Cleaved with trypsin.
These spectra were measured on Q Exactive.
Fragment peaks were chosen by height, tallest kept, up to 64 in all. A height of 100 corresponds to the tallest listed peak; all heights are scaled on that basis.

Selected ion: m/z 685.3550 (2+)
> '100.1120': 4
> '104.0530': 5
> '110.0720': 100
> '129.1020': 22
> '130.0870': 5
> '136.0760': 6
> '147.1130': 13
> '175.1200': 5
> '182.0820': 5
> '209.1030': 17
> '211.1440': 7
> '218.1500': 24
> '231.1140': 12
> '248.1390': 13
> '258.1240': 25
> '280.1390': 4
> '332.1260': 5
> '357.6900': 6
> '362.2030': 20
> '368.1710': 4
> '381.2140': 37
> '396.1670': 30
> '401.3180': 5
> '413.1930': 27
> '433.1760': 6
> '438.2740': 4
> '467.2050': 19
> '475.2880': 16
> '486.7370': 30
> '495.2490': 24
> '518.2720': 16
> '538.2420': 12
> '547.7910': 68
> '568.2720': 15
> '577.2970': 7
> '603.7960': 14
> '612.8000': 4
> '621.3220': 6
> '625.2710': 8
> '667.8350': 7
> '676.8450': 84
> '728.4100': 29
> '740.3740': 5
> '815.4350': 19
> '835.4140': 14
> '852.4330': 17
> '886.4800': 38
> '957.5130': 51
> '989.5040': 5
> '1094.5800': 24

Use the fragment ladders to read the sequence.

Precursor (2+) at m/z 685.3550: neutral mass 1368.695 Da.

Starting from water plus a proton (19.018), the y series reads from the C-terminus:
y1 147.1130: +128.0952 = K
y2 218.1500: +71.0370 = A
y3 381.2140: +163.0640 = Y
y4 518.2720: +137.0580 = H
y6 728.4100: +210.1380 = a gap, perhaps L/I + P
y7 815.4350: +87.0250 = S
y8 886.4800: +71.0450 = A
y9 957.5130: +71.0330 = A
y10 1094.5800: +137.0670 = H
Gap between the last y ion and the whole peptide (MH+): 275.12 = a gap, perhaps F + Q, or K + M(+15.99)

b ladder (N-terminus first), start = proton (1.007):
b(n) 413.1930: +412.1857 = an unassigned stretch
b(n) 852.4330: +439.2400 = an unassigned stretch
b(n) 989.5040: +137.0710 = H
What remains between the final b ion and the whole peptide (MH+, less water)? 362.19 = an unassigned stretch

Sequence with mass gaps: (275.12 Da)HAAS(210.1380 Da)HYAK.

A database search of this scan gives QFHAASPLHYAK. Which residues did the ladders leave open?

QF accounts for the 275.12 gap (calc. 275.127).
PL accounts for the 210.1380 gap (calc. 210.137).
The whole peptide comes to 1368.694 Da, against 1368.695 measured.

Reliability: 99%
Assigned peaks:
* 147.1130 = y_1
* 218.1500 = y_2
* 381.2140 = y_3
* 518.2720 = y_4
* 728.4100 = y_6
* 815.4350 = y_7
* 886.4800 = y_8
* 957.5130 = y_9
* 1094.5800 = y_10
* 547.7910 = y_10++
* 621.3220 = y_11++
* 413.1930 = b_3
* 852.4330 = b_8
* 989.5040 = b_9
* 495.2490 = b_9++
* 129.1020 = y_1-H2O
* 130.0870 = y_1-NH3
* 258.1240 = b_2-H2O
* 396.1670 = b_3-NH3
* 467.2050 = b_4-NH3
* 538.2420 = b_5-NH3
* 625.2710 = b_6-NH3
* 835.4140 = b_8-NH3
* 486.7370 = b_9-NH3++
* 568.2720 = b_10-NH3++
* 603.7960 = b_11-NH3++
* 248.1390 = a_2
* 676.8450 = prec-NH3++
* 209.1030 = internal HA
* 211.1440 = internal PL
* 280.1390 = internal HAA
* 110.0720 = imm(H)
* 136.0760 = imm(Y)